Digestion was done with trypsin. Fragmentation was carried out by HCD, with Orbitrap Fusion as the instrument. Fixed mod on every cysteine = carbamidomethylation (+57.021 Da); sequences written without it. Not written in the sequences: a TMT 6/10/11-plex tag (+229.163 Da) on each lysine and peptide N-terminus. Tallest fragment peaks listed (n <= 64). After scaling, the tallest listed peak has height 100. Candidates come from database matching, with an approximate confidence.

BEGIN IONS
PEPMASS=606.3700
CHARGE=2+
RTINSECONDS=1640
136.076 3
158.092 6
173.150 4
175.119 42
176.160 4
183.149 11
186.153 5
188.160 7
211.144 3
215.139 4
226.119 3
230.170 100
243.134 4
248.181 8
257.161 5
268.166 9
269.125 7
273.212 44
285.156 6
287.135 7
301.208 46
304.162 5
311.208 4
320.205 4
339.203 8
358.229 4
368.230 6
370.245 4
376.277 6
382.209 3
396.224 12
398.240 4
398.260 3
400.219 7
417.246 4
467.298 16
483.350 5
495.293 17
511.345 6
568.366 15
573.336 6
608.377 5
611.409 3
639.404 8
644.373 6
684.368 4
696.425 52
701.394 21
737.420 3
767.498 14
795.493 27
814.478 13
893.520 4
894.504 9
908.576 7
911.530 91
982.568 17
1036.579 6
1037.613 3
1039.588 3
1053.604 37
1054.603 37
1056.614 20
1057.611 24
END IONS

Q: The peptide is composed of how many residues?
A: The peptide is 10 residues long.

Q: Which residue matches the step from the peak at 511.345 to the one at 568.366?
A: A gap of 57.021 fits glycine (G), residue mass 57.021.

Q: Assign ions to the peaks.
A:
175.119: y1+ +R
304.162: y2+ +E
417.246: y3+ +I
573.336: y5+ +GV
644.373: y6+ +A
701.394: y7+ +G
814.478: y8+ +L
911.530: y9+ +P
301.208: b1+ +A
398.260: b2+ +P
511.345: b3+ +L
568.366: b4+ +G
639.404: b5+ +A
696.425: b6+ +G
795.493: b7+ +V
908.576: b8+ +I
1037.613: b9+ +E
158.092: y1-NH3+
287.135: y2-NH3+
400.219: y3-NH3+
684.368: y7-NH3+
893.520: y9-H2O+
894.504: y9-NH3+
273.212: a1+
483.350: a3+
611.409: a5+
767.498: a7+
183.149: int(PL-CO)
211.144: int(PL)
215.139: int(IE-CO)
243.134: int(IE)
268.166: int(PLG)
285.156: int(GAGV)
339.203: int(PLGA)
396.224: int(PLGAG)
495.293: int(PLGAGV)
230.170: intact tag

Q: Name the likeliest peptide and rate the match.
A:
1. APLGAGVIER, high, 99%

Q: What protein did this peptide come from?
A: LysM and putative peptidoglycan-binding domain-containing protein 2 (Lysmd2, A0A8J8XSR6), residues 193 to 202.

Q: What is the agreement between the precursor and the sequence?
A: That is an error of +1.5 ppm, since the calculated m/z is 606.3691.